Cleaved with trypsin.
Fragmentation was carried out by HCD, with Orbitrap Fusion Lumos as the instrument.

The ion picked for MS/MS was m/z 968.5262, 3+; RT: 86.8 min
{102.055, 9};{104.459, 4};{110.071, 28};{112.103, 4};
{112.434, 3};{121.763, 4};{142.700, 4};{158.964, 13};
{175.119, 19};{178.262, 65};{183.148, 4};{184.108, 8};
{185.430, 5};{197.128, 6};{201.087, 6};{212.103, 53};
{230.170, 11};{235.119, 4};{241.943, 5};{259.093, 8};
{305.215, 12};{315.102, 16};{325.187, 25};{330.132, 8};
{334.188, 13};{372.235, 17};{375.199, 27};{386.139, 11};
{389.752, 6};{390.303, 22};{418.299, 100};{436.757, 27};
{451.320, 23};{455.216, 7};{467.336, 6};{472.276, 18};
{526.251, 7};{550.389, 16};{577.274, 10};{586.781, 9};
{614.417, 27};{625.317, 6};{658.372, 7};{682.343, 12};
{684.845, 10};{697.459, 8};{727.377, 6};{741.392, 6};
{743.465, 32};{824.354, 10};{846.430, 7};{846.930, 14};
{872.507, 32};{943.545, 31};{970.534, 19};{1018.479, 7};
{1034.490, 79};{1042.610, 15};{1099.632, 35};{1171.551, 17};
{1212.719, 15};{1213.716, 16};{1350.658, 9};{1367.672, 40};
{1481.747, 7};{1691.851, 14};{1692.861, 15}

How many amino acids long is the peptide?
24 amino acid residues.

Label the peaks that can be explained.
y1: 175.119
y3: 375.199
y7: 824.354
y9: 1034.490
y10: 1171.551
y12: 1367.672
y15: 1691.851
y15++: 846.430
b1: 418.299
b3: 614.417
b4: 743.465
b5: 872.507
b6: 943.545
b7: 1042.610
b8: 1099.632
b9: 1212.719
y10-H2O++: 577.274
a1: 390.303
internal PN-CO: 184.108
internal PV: 197.128
internal EA: 201.087
internal PN: 212.103
internal HP: 235.119
internal EE: 259.093
internal IPN: 325.187
internal EEA: 330.132
internal PVH: 334.188
internal PVEE: 455.216
internal PVEEA: 526.251
internal PVEEAV: 625.317
internal PNIPVH: 658.372
immonium E: 102.055
immonium H: 110.071
whole tag: 305.215
y15++ M+1: 846.930
b9 M+1: 1213.716
y15 M+1: 1692.861

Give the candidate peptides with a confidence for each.
* [TMTpro]-LPVEEAVGIPNIPVHPIGYNDAER (prob. 0.99)